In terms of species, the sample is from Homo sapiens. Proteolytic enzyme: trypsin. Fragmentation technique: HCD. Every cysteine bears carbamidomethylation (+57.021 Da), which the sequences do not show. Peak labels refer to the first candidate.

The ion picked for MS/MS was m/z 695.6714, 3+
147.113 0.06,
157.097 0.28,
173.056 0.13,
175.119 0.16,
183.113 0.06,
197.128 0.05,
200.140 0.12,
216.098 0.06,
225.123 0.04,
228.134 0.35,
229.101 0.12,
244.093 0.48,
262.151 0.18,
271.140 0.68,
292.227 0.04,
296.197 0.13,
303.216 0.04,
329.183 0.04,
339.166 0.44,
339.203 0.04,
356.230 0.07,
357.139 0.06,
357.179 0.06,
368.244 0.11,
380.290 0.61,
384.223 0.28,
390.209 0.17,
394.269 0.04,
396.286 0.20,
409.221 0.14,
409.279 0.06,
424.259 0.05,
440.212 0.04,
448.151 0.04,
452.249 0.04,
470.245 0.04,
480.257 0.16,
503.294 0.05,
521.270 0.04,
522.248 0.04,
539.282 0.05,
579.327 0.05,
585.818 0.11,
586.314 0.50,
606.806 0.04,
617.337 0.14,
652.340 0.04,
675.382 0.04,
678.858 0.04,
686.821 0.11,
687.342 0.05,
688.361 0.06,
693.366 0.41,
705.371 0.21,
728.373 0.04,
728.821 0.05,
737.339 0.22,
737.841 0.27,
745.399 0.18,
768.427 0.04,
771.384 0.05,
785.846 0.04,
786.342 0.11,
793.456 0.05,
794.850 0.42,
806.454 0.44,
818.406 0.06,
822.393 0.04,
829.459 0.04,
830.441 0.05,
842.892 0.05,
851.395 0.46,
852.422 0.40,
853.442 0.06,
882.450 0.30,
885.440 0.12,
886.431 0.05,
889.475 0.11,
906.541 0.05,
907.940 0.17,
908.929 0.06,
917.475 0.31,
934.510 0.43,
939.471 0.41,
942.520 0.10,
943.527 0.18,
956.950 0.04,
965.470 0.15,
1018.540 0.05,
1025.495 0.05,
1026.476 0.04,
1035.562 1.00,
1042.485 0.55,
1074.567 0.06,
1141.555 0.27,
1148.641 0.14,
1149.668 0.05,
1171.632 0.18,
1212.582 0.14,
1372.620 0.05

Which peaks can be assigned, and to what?
y1 = 175.12 | y2 = 262.15 | y3 = 390.21 | y4 = 503.29 | y5 = 617.34 | y6 = 745.40 | y7 = 882.45 | y8 = 1042.49 | y9 = 1141.56 | y10 = 1212.58 | y10++ = 606.81 | y11 = 1372.62 | y11++ = 686.82 | y12++ = 737.34 | y13++ = 794.85 | y14++ = 851.40 | y15++ = 907.94 | b1 = 157.10 | b2 = 271.14 | b3 = 384.22 | y6-NH3 = 728.37 | y12-NH3++ = 728.82 | y13-H2O++ = 785.85 | y13-NH3++ = 786.34 | a3 = 356.23 | internal-IQS = 329.18 | internal-DTCA = 448.15 | y12++ isotope = 737.84

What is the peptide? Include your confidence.
(+43.01)-LNLLDTCAVCHQNIQSR (very strong, 99%)